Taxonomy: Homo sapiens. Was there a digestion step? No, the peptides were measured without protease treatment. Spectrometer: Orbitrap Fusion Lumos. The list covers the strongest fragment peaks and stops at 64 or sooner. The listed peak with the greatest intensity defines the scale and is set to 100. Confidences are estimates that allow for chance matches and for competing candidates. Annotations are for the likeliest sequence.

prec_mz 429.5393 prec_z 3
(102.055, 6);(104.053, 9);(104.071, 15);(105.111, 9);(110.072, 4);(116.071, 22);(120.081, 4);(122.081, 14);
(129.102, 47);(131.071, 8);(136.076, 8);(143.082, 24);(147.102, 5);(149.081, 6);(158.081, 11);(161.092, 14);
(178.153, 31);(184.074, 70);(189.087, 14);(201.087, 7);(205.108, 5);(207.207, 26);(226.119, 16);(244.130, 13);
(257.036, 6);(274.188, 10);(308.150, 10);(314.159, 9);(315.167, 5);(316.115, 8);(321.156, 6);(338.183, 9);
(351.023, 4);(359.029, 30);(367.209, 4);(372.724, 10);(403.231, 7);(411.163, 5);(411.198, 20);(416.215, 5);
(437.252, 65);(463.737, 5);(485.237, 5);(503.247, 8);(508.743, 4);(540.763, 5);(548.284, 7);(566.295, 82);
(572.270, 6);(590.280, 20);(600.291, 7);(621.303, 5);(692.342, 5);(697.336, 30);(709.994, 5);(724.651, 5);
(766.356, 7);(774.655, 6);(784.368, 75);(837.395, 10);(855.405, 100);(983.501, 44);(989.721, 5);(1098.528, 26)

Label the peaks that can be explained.
immonium E: 102.055
immonium M: 104.053
immonium Y: 136.076
a2: 161.092
b2: 189.087
internal-DK: 244.130
internal-DKA: 315.167
y2-NH3: 321.156
y2: 338.183
internal-TDKA: 416.215
y3: 437.252
b5-H2O: 485.237
b5: 503.247
y9-H2O++: 540.763
y4-H2O: 548.284
y4: 566.295
b6-H2O: 572.270
b6: 590.280
y10++: 600.291
y5: 697.336
y6-H2O: 766.356
y6: 784.368
y7-H2O: 837.395
y7: 855.405
y8: 983.501
y9: 1098.528

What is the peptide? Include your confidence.
STDKASMEVRY
Conf.: 99%

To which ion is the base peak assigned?
The peak at m/z 855.405 is y7: the last 7 residues (ASMEVRY), charge 1+.

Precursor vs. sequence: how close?
Calculated m/z: 429.5397; error: -0.9 ppm.

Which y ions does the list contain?
y2, y3, y4, y5, y6, y7, y8, y9 and y10.